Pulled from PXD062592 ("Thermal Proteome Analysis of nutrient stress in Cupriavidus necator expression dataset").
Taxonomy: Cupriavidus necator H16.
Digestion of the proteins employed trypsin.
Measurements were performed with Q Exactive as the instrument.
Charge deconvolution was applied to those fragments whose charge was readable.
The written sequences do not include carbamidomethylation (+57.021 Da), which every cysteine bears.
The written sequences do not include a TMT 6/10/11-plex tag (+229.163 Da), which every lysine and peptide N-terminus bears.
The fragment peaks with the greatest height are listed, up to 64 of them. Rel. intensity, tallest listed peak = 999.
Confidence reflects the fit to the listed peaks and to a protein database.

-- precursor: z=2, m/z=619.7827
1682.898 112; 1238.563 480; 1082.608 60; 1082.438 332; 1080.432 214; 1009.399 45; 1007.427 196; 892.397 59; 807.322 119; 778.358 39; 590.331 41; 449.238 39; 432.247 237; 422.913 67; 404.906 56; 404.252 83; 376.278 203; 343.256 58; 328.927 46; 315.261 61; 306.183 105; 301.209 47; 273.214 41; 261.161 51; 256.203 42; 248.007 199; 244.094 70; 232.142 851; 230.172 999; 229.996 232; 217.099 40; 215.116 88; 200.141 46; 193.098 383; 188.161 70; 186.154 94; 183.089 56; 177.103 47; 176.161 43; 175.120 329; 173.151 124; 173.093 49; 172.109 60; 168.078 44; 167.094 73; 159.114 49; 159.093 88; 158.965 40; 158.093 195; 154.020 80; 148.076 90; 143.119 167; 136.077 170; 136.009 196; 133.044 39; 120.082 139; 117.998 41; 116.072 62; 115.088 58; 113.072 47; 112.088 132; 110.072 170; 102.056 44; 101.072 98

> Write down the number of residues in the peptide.
7 amino acid residues.

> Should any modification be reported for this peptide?
Yep: oxidation on W1.

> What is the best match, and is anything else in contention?
W(ox)WCNDGR
ID confidence: probable

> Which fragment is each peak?
112.088 is imm(R-NH3), 133.044 is imm(C(cam)), 158.093 is y1-NH3, 159.093 is imm(W), 175.120 is y1, 215.116 is y2-NH3, 230.172 is whole tag, 232.142 is y2, 404.252 is a1, 432.247 is b1, 590.331 is a2, 778.358 is b3, 807.322 is y6, 892.397 is b4, 1007.427 is b5, 1238.563 is parent

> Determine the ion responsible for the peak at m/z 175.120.
Identity of m/z 175.120: y1 - the last residue (R), charge 1+.

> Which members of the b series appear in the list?
b1, b3, b4 and b5.

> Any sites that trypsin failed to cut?
None.